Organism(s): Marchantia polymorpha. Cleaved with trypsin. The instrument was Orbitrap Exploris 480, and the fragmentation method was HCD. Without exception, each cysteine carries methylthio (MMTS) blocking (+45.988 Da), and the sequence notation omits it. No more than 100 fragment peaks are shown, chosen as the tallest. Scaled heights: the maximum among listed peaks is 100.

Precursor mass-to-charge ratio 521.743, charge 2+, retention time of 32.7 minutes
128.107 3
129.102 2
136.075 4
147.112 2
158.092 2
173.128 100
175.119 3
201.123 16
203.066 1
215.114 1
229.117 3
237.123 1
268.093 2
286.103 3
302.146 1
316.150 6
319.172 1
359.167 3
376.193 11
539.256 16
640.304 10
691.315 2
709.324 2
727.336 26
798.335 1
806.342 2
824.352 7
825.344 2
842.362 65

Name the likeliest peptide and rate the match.
1. SIDSTYGSGR 99%

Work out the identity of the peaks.
175.12 y1; 319.17 y3; 376.19 y4; 539.26 y5; 640.30 y6; 727.34 y7; 842.36 y8; 201.12 b2; 316.15 b3; 158.09 y1-NH3; 215.11 y2-NH3; 302.15 y3-NH3; 359.17 y4-NH3; 709.32 y7-H2O; 824.35 y8-H2O; 825.34 y8-NH3; 173.13 a2; 203.07 int(DS); 229.12 int(ID); 136.08 Y immonium